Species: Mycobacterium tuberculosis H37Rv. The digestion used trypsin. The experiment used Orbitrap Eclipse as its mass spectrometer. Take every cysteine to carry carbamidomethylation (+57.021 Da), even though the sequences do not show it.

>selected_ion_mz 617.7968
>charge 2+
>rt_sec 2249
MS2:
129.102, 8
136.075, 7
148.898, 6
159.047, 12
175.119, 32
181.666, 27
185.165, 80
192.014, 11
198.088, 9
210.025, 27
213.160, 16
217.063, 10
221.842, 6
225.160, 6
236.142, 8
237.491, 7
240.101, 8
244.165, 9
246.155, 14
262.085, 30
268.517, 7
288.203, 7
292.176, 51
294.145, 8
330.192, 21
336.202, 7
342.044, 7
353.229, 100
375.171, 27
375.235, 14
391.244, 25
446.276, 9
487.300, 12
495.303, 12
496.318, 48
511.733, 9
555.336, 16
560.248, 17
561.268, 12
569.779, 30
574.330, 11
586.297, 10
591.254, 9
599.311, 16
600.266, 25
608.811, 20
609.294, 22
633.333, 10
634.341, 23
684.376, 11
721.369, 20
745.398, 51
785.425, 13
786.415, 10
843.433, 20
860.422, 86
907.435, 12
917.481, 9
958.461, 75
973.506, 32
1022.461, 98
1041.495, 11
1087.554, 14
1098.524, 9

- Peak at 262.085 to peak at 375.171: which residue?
  Measured gap 113.086 versus residue mass 113.084: a match to leucine or isoleucine (L/I).

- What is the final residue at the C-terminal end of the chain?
  Residue: arginine (R).

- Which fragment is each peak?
  175.119 = y(1), 198.088 = b(2)-CH4SO, 262.085 = b(2), 288.203 = y(2), 375.171 = b(3), 375.235 = y(3), 446.276 = y(4), 574.330 = y(5), 745.398 = y(7), 860.422 = y(8), 973.506 = y(9), 1087.554 = y(10)

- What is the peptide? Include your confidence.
  M(ox)NLDGNQASIR [99%]

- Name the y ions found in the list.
  y1, y2, y3, y4, y5, y7, y8, y9 and y10.

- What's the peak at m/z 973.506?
  The ion y(9) gives the peak at m/z 973.506; it corresponds to the last 9 residues (LDGNQASIR), charge 1+.

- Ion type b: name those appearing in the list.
  b2 and b3.